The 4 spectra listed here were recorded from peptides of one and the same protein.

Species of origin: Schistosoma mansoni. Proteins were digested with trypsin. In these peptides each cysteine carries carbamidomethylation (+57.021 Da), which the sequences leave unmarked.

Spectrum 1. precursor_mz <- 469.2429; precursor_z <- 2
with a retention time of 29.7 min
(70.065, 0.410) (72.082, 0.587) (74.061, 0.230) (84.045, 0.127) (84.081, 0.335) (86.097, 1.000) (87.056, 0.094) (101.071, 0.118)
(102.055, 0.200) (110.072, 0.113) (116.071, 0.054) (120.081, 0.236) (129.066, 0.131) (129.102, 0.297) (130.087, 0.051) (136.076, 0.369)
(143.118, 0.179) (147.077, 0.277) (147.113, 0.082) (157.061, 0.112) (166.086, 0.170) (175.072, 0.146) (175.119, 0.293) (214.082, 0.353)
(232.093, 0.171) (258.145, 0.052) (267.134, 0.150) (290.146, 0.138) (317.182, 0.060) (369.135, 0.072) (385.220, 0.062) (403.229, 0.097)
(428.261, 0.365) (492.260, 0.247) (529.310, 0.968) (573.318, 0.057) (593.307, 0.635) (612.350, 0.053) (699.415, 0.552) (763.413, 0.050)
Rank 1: SSGLTGLM(+15.99)R, probability 99%
Fragment annotation: y_1 at 175.12, y_4 at 492.26, y_5 at 593.31, y_7 at 763.41, b_2 at 175.07, b_3 at 232.09, y_4-CH4SO at 428.26, y_5-CH4SO at 529.31, y_7-CH4SO at 699.42, b_2-H2O at 157.06, b_3-H2O at 214.08, a_2 at 147.08, internal-SGL at 258.15, immonium T at 74.06, immonium L/I at 86.10

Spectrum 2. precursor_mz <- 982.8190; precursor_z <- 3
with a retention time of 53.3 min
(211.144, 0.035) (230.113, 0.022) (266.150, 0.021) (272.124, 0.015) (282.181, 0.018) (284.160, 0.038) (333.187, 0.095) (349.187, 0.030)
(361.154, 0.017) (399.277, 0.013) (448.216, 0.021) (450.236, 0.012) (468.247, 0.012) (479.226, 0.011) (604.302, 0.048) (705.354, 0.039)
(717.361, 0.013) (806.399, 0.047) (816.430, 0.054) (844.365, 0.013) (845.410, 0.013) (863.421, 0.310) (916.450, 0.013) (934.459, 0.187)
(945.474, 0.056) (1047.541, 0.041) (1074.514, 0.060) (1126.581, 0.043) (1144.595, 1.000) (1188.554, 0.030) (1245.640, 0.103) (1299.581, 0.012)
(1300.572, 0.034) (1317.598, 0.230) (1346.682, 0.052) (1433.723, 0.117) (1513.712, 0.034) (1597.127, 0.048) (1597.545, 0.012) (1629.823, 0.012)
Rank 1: AASMLDKVEENEPVSTTPLAGTTGVDASR, probability 99%
Fragment annotation: y_3 at 333.19, y_4 at 448.22, y_6 at 604.30, y_7 at 705.35, y_8 at 806.40, y_9 at 863.42, y_10 at 934.46, y_11 at 1047.54, y_12 at 1144.60, y_13 at 1245.64, y_14 at 1346.68, y_15 at 1433.72, b_3 at 230.11, b_4 at 361.15, b_7 at 717.36, b_8 at 816.43, b_9 at 945.47, b_10 at 1074.51, b_11 at 1188.55, b_12 at 1317.60, b_14 at 1513.71, y_9-H2O at 845.41, y_10-H2O at 916.45, y_12-H2O at 1126.58, b_12-H2O at 1299.58, b_12-NH3 at 1300.57, internal-PL at 211.14, internal-PVS-H2O at 266.15, internal-GVD at 272.12, internal-PLA at 282.18, internal-PVS at 284.16

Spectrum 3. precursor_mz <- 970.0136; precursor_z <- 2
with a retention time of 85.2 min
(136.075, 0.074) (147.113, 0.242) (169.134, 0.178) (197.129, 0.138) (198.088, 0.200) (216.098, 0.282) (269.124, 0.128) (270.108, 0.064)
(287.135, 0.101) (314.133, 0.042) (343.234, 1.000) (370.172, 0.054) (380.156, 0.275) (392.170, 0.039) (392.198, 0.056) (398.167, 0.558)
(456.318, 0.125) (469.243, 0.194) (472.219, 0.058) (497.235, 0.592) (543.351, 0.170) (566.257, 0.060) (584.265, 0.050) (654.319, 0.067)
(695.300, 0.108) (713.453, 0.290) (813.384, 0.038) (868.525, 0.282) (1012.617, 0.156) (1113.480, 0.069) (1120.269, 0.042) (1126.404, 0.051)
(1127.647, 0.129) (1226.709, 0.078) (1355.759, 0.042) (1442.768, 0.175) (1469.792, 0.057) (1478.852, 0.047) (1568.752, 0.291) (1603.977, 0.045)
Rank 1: (-17.03)-QASQVSEVDWLGISIPVK, probability 99%
Fragment annotation: y_1 at 147.11, y_3 at 343.23, y_4 at 456.32, y_5 at 543.35, y_7 at 713.45, y_9 at 1012.62, y_10 at 1127.65, y_11 at 1226.71, y_12 at 1355.76, y_13 at 1442.77, b_3 at 270.11, b_4 at 398.17, b_5 at 497.24, b_6 at 584.27, b_10 at 1113.48, b_4-H2O at 380.16, b_6-H2O at 566.26, b_7-H2O at 695.30, a_4 at 370.17, a_5 at 469.24, internal-PV-CO at 169.13, internal-PV at 197.13, internal-SQ-H2O at 198.09, internal-SQ at 216.10, internal-ASQ-H2O at 269.12, internal-ASQ at 287.14, internal-DWLG at 472.22

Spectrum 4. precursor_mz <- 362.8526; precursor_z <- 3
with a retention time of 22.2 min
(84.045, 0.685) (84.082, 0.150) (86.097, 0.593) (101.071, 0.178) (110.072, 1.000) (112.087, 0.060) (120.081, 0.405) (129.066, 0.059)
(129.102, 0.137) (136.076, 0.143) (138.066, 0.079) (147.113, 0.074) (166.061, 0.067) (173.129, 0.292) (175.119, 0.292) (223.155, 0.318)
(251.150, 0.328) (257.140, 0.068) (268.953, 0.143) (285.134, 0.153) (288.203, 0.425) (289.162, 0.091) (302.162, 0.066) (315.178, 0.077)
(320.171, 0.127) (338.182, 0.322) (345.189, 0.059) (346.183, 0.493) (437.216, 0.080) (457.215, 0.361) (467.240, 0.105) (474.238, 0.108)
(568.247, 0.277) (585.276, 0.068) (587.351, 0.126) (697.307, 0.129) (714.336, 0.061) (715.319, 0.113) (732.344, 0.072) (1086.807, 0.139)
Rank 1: SLHFQQGNR, probability 99%
Fragment annotation: y_1 at 175.12, y_2 at 289.16, y_3 at 346.18, y_4 at 474.24, b_3 at 338.18, y_4-NH3 at 457.22, y_5-NH3 at 585.28, y_6-NH3 at 732.34, b_3-H2O at 320.17, b_4-H2O at 467.24, a_2 at 173.13, internal-LH-CO at 223.16, internal-LH at 251.15, internal-HF-CO at 257.14, internal-HF at 285.13, immonium Q-NH3 at 84.05, immonium L/I at 86.10, immonium Q at 101.07, immonium H at 110.07, immonium R-NH3 at 112.09, immonium F at 120.08

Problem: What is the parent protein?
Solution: Signal recognition particle subunit SRP68 (G4VPU6).

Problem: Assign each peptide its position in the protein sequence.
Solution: SLHFQQGNR (51-59), QASQVSEVDWLGISIPVK (245-262), AASMLDKVEENEPVSTTPLAGTTGVDASR (519-547), SSGLTGLMR (617-625).

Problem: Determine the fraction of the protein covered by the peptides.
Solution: 65 of 637 residues, which is 10%.